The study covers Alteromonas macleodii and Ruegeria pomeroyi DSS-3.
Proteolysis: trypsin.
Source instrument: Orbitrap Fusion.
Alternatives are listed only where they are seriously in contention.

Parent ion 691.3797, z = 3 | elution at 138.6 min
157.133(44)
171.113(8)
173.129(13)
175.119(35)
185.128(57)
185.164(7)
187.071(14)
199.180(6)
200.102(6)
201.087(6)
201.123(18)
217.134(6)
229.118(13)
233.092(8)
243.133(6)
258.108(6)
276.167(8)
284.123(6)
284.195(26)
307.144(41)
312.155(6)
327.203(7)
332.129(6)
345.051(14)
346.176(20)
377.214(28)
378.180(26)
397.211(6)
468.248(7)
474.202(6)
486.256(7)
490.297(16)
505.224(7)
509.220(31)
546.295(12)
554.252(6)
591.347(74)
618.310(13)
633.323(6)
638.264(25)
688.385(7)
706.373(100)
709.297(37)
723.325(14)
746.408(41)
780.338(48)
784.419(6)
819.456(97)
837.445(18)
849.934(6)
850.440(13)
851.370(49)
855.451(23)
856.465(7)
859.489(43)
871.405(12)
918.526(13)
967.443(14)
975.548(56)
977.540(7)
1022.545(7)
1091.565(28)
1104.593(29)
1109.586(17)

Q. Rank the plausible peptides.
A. ALVAAQETALEGVIDTLTTR (prob. 99%)

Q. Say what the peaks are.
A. a2 (157.133), int(VA) (171.113), y1 (175.119), b2 (185.128), int(EG) (187.071), int(AQ) (200.102), int(ID-CO) (201.123), int(ID) (229.118), int(LE) (243.133), int(QE) (258.108), y2 (276.167), b3 (284.195), y3 (377.214), y4 (490.297), y5 (591.347), y6 (706.373), b8 (784.419), y7 (819.456), b9-H2O (837.445), y16-H2O^2+ (850.440), b9 (855.451), y8 (918.526), y9 (975.548), y10 (1104.593)
Likely interfering peptide: KIEDFILYSIAAAEMAC(+57.02)K/3 at m/z 691.68, with y2 (307.144), y3 (378.180), b4 (486.256), y4 (509.220), b5 (633.323), y5 (638.264), y6 (709.297), b6 (746.408), y7 (780.338), y8 (851.370), b7 (859.489), b9 (1109.586)